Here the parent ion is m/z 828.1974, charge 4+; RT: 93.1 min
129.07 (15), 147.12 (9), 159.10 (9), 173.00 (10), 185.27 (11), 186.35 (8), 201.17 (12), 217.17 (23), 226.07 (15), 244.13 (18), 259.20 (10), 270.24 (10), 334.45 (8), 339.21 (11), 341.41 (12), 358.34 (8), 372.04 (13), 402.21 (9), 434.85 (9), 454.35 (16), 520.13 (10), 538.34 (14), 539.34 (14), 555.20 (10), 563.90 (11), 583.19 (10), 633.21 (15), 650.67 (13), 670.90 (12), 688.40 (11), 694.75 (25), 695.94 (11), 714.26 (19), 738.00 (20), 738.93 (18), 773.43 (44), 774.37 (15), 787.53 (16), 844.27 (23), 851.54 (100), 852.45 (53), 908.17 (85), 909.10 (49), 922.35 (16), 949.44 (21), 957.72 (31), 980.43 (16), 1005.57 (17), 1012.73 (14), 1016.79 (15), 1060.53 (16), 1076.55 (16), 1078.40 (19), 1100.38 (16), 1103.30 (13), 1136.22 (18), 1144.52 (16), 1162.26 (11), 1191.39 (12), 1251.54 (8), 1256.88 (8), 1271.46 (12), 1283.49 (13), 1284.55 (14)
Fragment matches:
147.12 → y1
402.21 → y3
1144.52 → y10
738.00 → y14(2+)
773.43 → y15(2+)
851.54 → y17(2+)
908.17 → y18(2+)
957.72 → y19(2+)
1100.38 → y22(2+)
1060.53 → y31(3+)
583.19 → b5
1283.49 → b12
129.07 → y1-H2O
217.17 → a2
Shortlist:
* MLPQLDTIQAGDLVIGVASSGVHSNGFSLVRK: probable
Calculated monoisotopic mass: 3308.7551 Da | Cleavages seen: 12 of 31 | From protein: Trifunctional purine biosynthetic protein adenosine-3 (gart.L, A0A1L8HCS3) | Location: 598-629 | Residues whose order the peaks leave open: L2-L5, D6-A10, G11-D12, G16-V17, S19-V22, H23-L29, V30-R31

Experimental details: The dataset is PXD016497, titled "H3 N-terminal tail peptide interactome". Sample source (organism): Xenopus laevis. Experimental condition: material: egg extract; extract: biotinylated H3.3 N-terminal tail peptide pull-down, streptavidin beads. The enzyme used for digestion was trypsin. For these measurements the instrument was Orbitrap Fusion and fragmentation was done by HCD. The fragment scans are low resolution (about ±0.5 m/z).